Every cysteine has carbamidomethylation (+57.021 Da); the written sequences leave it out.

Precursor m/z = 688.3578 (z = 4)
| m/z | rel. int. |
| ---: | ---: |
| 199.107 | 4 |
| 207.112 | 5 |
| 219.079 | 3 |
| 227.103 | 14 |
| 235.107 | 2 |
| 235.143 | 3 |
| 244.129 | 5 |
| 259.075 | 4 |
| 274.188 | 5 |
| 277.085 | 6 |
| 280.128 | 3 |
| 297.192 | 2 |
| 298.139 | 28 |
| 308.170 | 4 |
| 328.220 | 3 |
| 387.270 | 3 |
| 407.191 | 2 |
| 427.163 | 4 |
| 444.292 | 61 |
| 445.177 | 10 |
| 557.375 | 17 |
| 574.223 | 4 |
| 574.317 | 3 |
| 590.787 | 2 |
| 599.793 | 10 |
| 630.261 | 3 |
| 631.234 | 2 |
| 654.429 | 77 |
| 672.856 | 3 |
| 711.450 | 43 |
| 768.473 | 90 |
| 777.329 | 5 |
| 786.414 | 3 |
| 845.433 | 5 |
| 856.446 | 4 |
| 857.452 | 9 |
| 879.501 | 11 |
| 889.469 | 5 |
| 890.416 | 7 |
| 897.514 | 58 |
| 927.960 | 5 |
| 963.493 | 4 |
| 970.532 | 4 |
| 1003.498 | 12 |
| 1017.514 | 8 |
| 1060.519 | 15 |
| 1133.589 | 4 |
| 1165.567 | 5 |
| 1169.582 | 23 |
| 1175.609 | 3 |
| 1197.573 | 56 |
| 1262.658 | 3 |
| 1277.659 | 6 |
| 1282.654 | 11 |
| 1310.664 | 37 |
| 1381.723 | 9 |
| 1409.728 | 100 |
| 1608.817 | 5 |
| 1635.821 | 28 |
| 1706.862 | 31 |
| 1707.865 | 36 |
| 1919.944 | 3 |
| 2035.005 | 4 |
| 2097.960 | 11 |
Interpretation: FSGGSHGFLIGHIVPEAM[+15.9949]EGGPIGLVR (0.99)
Modified residues: oxidation on M18
Molecular formula: C124H192N34O35S
Monoisotopic mass: 2749.4010 Da
Matched intensity: 84%
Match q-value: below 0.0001
Neutral mass: 2749.402 Da
Order not fixed by the main ion series: F1-S2, G3-G7, P15-E16, V26-R27
Peaks accounted for:
* 199.107 = int PE-CO
* 207.112 = a(2)
* 219.079 = int AM[+15.9949]
* 227.103 = int PE
* 235.107 = b(2)
* 259.075 = int M[+15.9949]E-H2O
* 274.188 = y(2)
* 277.085 = int M[+15.9949]E
* 280.128 = int PEA-H2O
* 298.139 = int PEA
* 308.170 = int IGH
* 387.270 = y(3)
* 444.292 = y(4)
* 445.177 = int PEAM[+15.9949]
* 557.375 = y(5)
* 630.261 = b(7)
* 631.234 = int PEAM[+15.9949]EG
* 654.429 = y(6)
* 711.450 = y(7)
* 768.473 = y(8)
* 777.329 = b(8)
* 879.501 = y(9)-H2O
* 890.416 = b(9)
* 897.514 = y(9)
* 1003.498 = b(10)
* 1060.519 = b(11)
* 1169.582 = a(12)
* 1197.573 = b(12)
* 1310.664 = b(13)
* 1409.728 = b(14)
* 1635.821 = b(16)
* 1706.862 = b(17)
* 1707.865 = b(17) isotope

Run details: Material from Sordaria macrospora was analysed. Sample details: strain: R19027 (wild type); genotype: wild type; genome: PRJNA391581; material: mycelium; time: 7 days; medium: BMM liquid medium; method: trypsin digestion, pH 8. Digestion: trypsin.